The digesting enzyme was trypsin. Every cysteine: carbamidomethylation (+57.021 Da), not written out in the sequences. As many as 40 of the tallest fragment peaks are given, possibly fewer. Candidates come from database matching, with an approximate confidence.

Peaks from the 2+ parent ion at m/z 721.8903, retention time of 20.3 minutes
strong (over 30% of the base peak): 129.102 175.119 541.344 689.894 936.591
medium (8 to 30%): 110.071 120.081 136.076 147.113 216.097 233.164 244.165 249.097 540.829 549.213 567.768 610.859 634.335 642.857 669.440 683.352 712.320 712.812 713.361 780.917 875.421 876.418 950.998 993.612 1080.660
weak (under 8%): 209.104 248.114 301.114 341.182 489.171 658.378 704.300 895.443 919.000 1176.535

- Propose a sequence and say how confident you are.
  1. TGGM(+15.99)SGPAVKPVAVR	0.99

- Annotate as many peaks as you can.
  175.119 -> y1; 216.097 -> b3; 489.171 -> b6-H2O; 540.829 -> y11 2+; 541.344 -> y5; 610.859 -> y13-CH4SO 2+; 642.857 -> y13 2+; 669.440 -> y6; 689.894 -> p-CH4SO 2+; 936.591 -> y9; 993.612 -> y10; 1080.660 -> y11

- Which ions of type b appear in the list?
  b3.

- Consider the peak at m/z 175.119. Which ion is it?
  mz=175.119; ion=y1; description=the last residue (R), charge 1+